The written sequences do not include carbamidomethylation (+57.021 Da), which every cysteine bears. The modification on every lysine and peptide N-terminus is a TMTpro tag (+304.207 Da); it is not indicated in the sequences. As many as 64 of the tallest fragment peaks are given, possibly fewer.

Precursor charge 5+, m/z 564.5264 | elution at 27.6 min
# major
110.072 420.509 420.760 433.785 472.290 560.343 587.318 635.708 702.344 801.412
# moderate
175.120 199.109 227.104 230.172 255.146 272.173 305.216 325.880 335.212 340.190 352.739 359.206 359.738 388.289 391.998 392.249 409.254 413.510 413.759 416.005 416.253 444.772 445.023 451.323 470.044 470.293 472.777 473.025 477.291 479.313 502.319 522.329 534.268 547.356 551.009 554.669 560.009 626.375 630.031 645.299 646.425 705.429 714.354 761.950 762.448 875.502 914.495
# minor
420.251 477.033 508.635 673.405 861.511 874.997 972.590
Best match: KEHKENPELVDDLSPR
Est. probability: 0.99
Alternatives: -
Elemental formula: C105[13C]21H207N27[15N]6O38 | Monoisotopic mass: 2817.5806 Da | Mass error: +5.3 ppm | Backbone bonds with an ion: 13 of 15 | Species: Mus musculus | Residues the ladder does not order: K1-E2, P7-E8
Peaks accounted for: immonium H (110.072), y1 (175.120), internal-PE-CO (199.109), internal-PE (227.104), y2-NH3 (255.146), y2 (272.173), tag ion (305.216), b3^3 (335.212), internal-PEL (340.190), y3 (359.206), b2^2 (433.785), y4 (472.290), b4^3 (479.313), b3^2 (502.319), b5^3 (522.329), b6^3 (560.343), y5 (587.318), b8^3 (635.708), b9^3 (673.405), y6 (702.344), y7 (801.412), y8 (914.495)

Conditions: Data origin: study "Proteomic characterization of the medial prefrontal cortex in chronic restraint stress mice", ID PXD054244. Sampled organism(s): Mus musculus. Experimental condition: material: medial prefrontal cortex. Protein digestion was performed with trypsin. Mass spectrometer used: Orbitrap Fusion Lumos.